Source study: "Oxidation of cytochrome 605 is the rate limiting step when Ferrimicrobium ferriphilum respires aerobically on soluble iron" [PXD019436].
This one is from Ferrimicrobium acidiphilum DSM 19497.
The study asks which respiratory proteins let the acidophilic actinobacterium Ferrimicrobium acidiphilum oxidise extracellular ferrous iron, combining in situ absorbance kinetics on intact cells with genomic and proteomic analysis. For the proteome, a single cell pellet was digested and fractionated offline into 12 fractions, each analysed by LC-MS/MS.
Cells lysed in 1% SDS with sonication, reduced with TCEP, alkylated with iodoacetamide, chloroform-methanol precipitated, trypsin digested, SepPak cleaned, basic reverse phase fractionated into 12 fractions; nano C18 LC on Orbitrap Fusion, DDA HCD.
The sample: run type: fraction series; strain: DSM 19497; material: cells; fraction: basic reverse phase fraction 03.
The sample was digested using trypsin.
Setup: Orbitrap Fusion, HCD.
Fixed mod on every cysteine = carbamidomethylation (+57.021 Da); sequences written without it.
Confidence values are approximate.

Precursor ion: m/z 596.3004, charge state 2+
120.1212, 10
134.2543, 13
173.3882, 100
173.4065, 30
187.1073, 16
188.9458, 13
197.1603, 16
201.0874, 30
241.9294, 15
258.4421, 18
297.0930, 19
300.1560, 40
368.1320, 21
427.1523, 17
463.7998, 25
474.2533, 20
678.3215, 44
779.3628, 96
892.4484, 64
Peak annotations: 678.3215 y6; 779.3628 y7; 892.4484 y8; 201.0874 b2; 300.1560 b3
Putative IDs:
1. EAVLTAMEAEK (prob. 90%)
PTMs: none | Formula: C50H86N12O19S | Monoisotopic mass: 1190.5853 Da | Mass error: +0.8 ppm | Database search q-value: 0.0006 | Measured neutral mass: 1190.586 Da